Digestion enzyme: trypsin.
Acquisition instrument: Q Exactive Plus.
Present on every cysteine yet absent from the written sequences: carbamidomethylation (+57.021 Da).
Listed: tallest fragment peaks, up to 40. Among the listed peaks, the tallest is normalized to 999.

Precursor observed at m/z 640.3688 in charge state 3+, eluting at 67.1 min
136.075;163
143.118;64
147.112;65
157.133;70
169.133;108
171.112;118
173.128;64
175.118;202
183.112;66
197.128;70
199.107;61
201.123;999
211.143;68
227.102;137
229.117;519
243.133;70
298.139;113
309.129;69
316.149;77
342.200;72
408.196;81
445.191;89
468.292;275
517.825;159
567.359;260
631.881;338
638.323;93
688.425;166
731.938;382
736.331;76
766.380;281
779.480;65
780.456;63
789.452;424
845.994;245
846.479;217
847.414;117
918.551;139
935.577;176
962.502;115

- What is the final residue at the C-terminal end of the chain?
  Residue: arginine (R).

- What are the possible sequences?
  DIIDSLEVVPTPVRPLR (confidence 0.99)

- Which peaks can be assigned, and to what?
  169.133: VP-CO internal | 171.112: PT-CO internal | 175.118: y1 | 197.128: VP internal | 199.107: PT internal | 201.123: a2 | 211.143: PL internal | 229.117: b2 | 243.133: LE internal | 298.139: IDS-H2O internal | 316.149: IDS internal | 342.200: b3 | 445.191: DSLE internal | 468.292: y8++ | 517.825: y9++ | 567.359: y10++ | 631.881: y11++ | 688.425: y12++ | 731.938: y13++ | 789.452: y14++ | 845.994: y15++ | 918.551: y8-NH3 | 935.577: y8

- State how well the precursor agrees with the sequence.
  The deviation from the calculated m/z of 640.3702 is -2.2 ppm.